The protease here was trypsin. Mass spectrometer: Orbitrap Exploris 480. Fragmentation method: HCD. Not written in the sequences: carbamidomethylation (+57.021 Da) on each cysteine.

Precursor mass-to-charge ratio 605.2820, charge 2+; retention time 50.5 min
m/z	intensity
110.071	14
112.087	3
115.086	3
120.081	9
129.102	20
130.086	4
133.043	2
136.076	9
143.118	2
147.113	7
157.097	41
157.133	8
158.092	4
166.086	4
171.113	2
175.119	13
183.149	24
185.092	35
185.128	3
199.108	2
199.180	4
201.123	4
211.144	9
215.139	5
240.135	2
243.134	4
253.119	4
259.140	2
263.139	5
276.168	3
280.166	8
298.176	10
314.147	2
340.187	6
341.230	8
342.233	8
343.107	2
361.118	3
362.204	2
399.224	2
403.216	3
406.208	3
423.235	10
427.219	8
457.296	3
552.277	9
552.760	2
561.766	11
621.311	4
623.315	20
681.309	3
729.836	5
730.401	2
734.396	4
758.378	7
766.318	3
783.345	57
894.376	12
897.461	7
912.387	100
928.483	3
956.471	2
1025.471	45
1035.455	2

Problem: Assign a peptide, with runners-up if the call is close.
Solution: {"SPIECAEFTR": "99%"}

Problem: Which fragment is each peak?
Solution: 175.119: y1, 276.168: y2, 423.235: y3, 552.277: y4, 623.315: y5, 783.345: y6, 912.387: y7, 1025.471: y8, 561.766: y9^2+, 185.092: b2, 298.176: b3, 427.219: b4, 158.092: y1-NH3, 259.140: y2-NH3, 406.208: y3-NH3, 766.318: y6-NH3, 894.376: y7-H2O, 552.760: y9-H2O^2+, 280.166: b3-H2O, 157.097: a2, 399.224: a4, 183.149: int. PI-CO, 211.144: int. PI, 215.139: int. IE-CO, 243.134: int. IE, 340.187: int. PIE, 343.107: int. ECA-H2O, 361.118: int. ECA, 112.087: imm. R-NH3, 120.081: imm. F, 133.043: imm. C(cam)

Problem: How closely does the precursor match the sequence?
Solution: Using the theoretical m/z of 605.2821, one obtains an error of -0.1 ppm.

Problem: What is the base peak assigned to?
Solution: m/z 912.387 is y7: the last 7 residues (ECAEFTR), charge 1+.

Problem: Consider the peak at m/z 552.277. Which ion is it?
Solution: The peak at m/z 552.277 is y4: the last 4 residues (EFTR), charge 1+.